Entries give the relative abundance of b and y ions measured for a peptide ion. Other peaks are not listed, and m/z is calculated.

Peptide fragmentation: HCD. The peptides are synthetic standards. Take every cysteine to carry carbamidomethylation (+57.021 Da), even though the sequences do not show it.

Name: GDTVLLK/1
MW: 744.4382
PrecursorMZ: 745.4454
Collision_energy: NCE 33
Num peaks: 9
147.113 38 y1
260.197 65 y2
274.103 70 b3
373.172 100 b4
373.281 65 y3
472.349 9 y4
486.256 60 b5
573.397 30 y5
599.340 11 b6

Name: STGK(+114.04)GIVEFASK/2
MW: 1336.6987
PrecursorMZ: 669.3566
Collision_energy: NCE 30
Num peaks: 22
147.113 8 y1
189.087 11 b2
234.145 21 y2
305.182 17 y3
452.250 23 y4
488.246 19 b4
545.268 4 b5
546.806 25 y9²⁺
575.317 44 y10²⁺
581.293 26 y5
625.841 14 y11²⁺
658.352 9 b6
680.361 40 y6
757.420 6 b7
793.445 12 y7
850.467 100 y8
886.463 4 b8
1033.531 3 b9
1092.605 6 y9
1104.568 3 b10
1149.626 15 y10
1191.600 1 b11

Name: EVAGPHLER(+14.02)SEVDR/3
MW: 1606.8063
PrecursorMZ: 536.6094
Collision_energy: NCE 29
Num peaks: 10
175.119 4 y1
229.118 9 b2
388.206 3 y6²⁺
452.728 4 y7²⁺
509.270 10 y8²⁺
577.799 6 y9²⁺
626.326 24 y10²⁺
654.836 35 y11²⁺
690.355 100 y12²⁺
739.889 4 y13²⁺

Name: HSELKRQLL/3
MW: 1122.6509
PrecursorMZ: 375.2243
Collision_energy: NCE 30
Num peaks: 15
132.102 86 y1
225.098 79 b2
245.186 11 y2
329.224 21 y5²⁺
354.141 89 b3
376.214 32 b6²⁺
385.766 39 y6²⁺
440.243 75 b7²⁺
450.287 7 y7²⁺
467.225 21 b4
493.803 64 y8²⁺
496.785 100 b8²⁺
529.346 57 y4
657.441 43 y5
770.525 14 y6

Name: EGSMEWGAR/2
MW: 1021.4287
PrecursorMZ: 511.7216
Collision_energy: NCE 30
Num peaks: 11
175.119 11 y1
187.071 5 b2
246.156 6 y2
274.103 7 b3
303.178 58 y3
375.174 3 y6²⁺
489.257 100 y4
618.299 68 y5
749.340 18 y6
836.372 15 y7
893.393 9 y8

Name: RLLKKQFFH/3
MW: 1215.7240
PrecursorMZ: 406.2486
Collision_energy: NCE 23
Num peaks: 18
156.077 95 y1
256.189 2 b4²⁺
270.192 4 b2
303.145 13 y2
320.237 67 b5²⁺
353.687 47 y5²⁺
383.277 25 b3
384.266 21 b6²⁺
417.735 3 y6²⁺
450.214 22 y3
457.800 10 b7²⁺
474.277 3 y7²⁺
511.371 73 b4
530.819 5 y8²⁺
531.335 100 b8²⁺
578.272 36 y4
639.466 7 b5
706.367 17 y5

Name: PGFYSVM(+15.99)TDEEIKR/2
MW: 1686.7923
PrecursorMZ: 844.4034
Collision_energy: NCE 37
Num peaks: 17
155.081 100 b2
175.119 36 y1
302.150 90 b3
303.214 10 y2
416.298 14 y3
465.213 10 b4
519.250 3 y8²⁺
545.341 14 y4
552.245 6 b5
674.383 40 y5
789.410 14 y6
890.458 34 y7
1037.493 13 y8
1136.562 5 y9
1223.594 15 y10
1386.657 7 y11
1590.747 3 y13

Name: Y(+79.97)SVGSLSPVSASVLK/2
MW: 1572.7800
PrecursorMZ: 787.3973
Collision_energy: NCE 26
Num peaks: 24
147.113 5 y1
260.197 8 y2
331.069 18 b2
359.265 3 y3
430.137 9 b3
446.297 8 y4
487.159 13 b4
517.334 5 y5
572.832 1 y12²⁺
574.191 6 b5
604.366 16 y6
622.366 15 y13²⁺
665.882 3 y14²⁺
687.275 11 b6
703.435 2 y7
774.307 10 b7
800.488 95 y8
887.520 100 y9
970.428 3 b9
1000.604 37 y10
1087.636 31 y11
1144.657 99 y12
1243.726 6 y13
1427.682 2 b14

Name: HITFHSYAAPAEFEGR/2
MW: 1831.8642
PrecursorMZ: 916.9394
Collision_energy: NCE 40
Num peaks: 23
175.119 24 y1
232.140 54 y2
251.150 100 b2
352.198 22 b3
361.183 6 y3
479.233 2 b8²⁺
499.266 9 b4
508.251 33 y4
514.751 1 b9²⁺
637.294 6 y5
708.331 6 y6
723.357 3 b6
805.384 41 y7
876.421 21 y8
886.421 2 b7
947.458 26 y9
957.458 2 b8
1028.495 2 b9
1110.521 24 y10
1197.553 43 y11
1334.612 17 y12
1481.681 6 y13
1582.729 11 y14

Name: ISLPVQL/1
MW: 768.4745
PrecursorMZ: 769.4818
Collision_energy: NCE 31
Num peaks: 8
201.123 6 b2
260.160 61 y2
314.207 2 b3
359.229 8 y3
411.260 6 b4
456.282 100 y4
510.329 3 b5
569.366 15 y5